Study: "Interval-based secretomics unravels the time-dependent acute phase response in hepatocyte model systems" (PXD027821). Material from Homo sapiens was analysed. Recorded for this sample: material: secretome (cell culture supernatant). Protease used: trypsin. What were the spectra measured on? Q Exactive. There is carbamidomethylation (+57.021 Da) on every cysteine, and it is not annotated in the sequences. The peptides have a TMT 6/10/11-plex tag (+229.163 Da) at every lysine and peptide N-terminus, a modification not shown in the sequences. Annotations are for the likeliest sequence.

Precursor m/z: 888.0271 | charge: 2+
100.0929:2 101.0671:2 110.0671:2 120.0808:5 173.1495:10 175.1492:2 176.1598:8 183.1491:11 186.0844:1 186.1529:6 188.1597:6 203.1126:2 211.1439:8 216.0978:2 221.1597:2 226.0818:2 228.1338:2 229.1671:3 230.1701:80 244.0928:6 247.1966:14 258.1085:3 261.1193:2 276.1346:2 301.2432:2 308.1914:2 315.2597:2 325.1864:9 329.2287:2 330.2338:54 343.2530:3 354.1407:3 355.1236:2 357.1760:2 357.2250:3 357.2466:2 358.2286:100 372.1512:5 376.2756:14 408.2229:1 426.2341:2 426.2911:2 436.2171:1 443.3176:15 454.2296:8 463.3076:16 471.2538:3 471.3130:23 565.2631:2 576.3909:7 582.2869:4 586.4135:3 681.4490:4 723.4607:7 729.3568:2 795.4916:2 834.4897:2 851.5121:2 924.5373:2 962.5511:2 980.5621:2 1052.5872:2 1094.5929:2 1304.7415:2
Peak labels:
376.28	y1
463.31	y2
576.39	y3
723.46	y4
851.51	y5
980.56	y6
1304.74	y9
358.23	b1
471.31	b2
681.45	b4
795.49	b5
924.54	b6
1052.59	b7
834.49	y5-NH3
962.55	y6-H2O
330.23	a1
443.32	a2
183.15	IP-CO internal
211.14	IP internal
216.10	NE-CO internal
226.08	NE-H2O internal
228.13	LN internal
244.09	NE internal
258.11	EQ internal
276.13	QF internal
325.19	PLN internal
354.14	NEQ-H2O internal
357.18	LNE internal
372.15	NEQ internal
454.23	PLNE internal
582.29	PLNEQ internal
729.36	PLNEQF internal
120.08	F immonium
230.17	intact tag
Assignment: QIPLNEQFLSK
Est. probability: 99%
Calculated mass: 1774.0395 Da
Precursor error: +0.1 ppm
Explained intensity: 81%
Bonds covered: 9 of 10
From protein: Aldehyde oxidase (AOX1, Q06278)
Precursor neutral mass: 1774.040 Da